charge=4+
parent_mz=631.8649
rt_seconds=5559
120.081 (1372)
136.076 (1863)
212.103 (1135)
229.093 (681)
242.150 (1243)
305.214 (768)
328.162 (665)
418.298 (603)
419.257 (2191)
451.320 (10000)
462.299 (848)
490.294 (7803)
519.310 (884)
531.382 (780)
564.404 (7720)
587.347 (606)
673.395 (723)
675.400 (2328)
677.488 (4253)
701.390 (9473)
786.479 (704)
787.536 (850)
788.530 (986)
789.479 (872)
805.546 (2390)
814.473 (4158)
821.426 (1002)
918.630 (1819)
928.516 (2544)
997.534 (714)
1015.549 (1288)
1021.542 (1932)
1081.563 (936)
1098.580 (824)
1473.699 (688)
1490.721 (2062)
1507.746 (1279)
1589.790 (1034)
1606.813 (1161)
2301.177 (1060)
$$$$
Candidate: [TMTpro]-NAPNLNSTYNNVLQLIK[TMTpro] - secure, 99%
Modified residues: a TMTpro tag on the N-terminus and a TMTpro tag on K17; Share of listed intensity explained: 84%; Backbone bonds with an ion: 13 of 16; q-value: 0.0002; Protein's organism: Rattus norvegicus; Neutral mass: 2523.430 Da; Order not fixed by the main ion series: T8-N11
Ion assignments:
451.320 y1
564.404 y2
677.488 y3
805.546 y4
918.630 y5
419.257 b1
490.294 b2
587.347 b3
701.390 b4
814.473 b5
928.516 b6
1015.549 b7
1507.746 b11
1606.813 b12
787.536 y4-H2O
997.534 b7-H2O
1098.580 b8-H2O
1490.721 b11-NH3
1589.790 b12-NH3
462.299 a2
673.395 a4
786.479 a5
212.103 PN internal
229.093 NN internal
242.150 LQ internal
328.162 NNV internal
136.076 Imm-Y
305.214 tag ion

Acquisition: Taxonomy: Rattus norvegicus. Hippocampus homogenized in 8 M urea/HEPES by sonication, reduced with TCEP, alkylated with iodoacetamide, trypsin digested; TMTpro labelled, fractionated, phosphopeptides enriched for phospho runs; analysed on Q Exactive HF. Experimental condition: material: hippocampus; time: aged (70 weeks old at start); tmt mix: ethanol gavage and water gavage rats; fraction: 16. Enzyme: trypsin. Which instrument? Q Exactive HF.